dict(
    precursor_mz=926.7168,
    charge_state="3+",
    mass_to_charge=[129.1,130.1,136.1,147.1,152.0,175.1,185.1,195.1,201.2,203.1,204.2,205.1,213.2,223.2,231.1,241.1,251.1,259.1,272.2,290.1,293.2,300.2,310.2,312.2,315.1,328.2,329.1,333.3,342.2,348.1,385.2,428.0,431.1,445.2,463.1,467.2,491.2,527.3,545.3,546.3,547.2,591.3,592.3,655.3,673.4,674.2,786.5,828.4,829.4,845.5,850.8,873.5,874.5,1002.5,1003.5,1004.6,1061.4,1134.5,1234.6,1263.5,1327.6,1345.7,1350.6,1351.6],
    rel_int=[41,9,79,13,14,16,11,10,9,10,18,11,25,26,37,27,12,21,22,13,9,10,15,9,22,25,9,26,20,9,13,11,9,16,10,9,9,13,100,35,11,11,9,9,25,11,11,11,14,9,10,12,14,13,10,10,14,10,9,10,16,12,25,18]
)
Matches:
- EESYESS(ph)GEHESLTMESLKPDEGK 40%
- EESYES(ph)SGEHESLTMESLKPDEGK 35%
- EES(ph)YESSGEHESLTMESLKPDEGK 15%
- EESYESSGEHES(ph)LTMESLKPDEGK 5%
Ion assignments under the best match: y5+ (545.3), Imm-Y (136.1), y1-H2O+ (129.1), a2+ (231.1), y5+ isotope (546.3), b2-H2O+ (241.1), y3+ (333.3), b3-H2O+ (328.2), y6+ (673.4), b2+ (259.1), y2+ (204.2), y5-H2O+ (527.3), y1+ (147.1), y9+ (1002.5), y8+ (873.5), y7+ (786.5), b18-H3PO4++ (1004.6), y15++ (850.8), y9+ isotope (1003.5), b4-H2O+ (491.2), y11+ (1234.6), y6-H2O+ (655.3)

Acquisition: This sample is of Mus musculus origin. Spectra from Orbitrap Fusion Lumos. Fragments were measured at unit resolution, so match them within 0.5 m/z.